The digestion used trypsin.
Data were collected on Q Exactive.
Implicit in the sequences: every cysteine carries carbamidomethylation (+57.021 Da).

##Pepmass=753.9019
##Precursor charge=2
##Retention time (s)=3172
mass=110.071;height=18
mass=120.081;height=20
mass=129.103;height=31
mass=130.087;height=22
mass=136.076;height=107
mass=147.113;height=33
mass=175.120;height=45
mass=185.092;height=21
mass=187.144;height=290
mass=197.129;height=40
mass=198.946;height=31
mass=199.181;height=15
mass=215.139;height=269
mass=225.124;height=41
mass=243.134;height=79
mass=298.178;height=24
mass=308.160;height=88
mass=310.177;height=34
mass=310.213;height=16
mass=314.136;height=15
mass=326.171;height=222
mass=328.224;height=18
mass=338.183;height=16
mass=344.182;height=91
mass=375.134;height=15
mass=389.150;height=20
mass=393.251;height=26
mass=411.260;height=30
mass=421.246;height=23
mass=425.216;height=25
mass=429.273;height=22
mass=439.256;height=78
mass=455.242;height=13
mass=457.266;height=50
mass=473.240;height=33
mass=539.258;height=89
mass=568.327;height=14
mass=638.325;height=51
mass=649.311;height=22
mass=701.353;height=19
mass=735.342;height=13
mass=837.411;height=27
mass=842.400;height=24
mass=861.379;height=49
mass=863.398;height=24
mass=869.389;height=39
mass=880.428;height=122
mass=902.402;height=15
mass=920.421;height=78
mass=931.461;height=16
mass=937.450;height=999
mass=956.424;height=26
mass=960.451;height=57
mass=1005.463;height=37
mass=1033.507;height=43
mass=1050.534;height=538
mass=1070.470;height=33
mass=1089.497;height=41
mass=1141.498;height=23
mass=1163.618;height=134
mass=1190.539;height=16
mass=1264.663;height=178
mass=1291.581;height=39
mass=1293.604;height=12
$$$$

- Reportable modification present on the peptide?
  Modifications to report: none.

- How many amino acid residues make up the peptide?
  Length: 13 residues.

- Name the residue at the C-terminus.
  Arginine [R].

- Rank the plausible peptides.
  1. EITLLGQNVNSYR (secure, 99%)

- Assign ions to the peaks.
    175.120 y1
  338.183 y2
  425.216 y3
  539.258 y4
  638.325 y5
  880.428 y7
  937.450 y8
  1050.534 y9
  1163.618 y10
  1264.663 y11
  243.134 b2
  344.182 b3
  457.266 b4
  735.342 y6-NH3
  863.398 y7-NH3
  920.421 y8-NH3
  1033.507 y9-NH3
  225.124 b2-H2O
  326.171 b3-H2O
  439.256 b4-H2O
  215.139 a2
  429.273 a4
  310.213 int(ITL-H2O)
  328.224 int(ITL)
  136.076 immonium Y

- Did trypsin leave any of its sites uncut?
  None.

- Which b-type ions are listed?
  b2, b3 and b4.

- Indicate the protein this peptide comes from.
  tRNA-2-methylthio-N(6)-dimethylallyladenosine synthase (miaB, A0A0B7GV77, Treponema phagedenis), residues 200 to 212.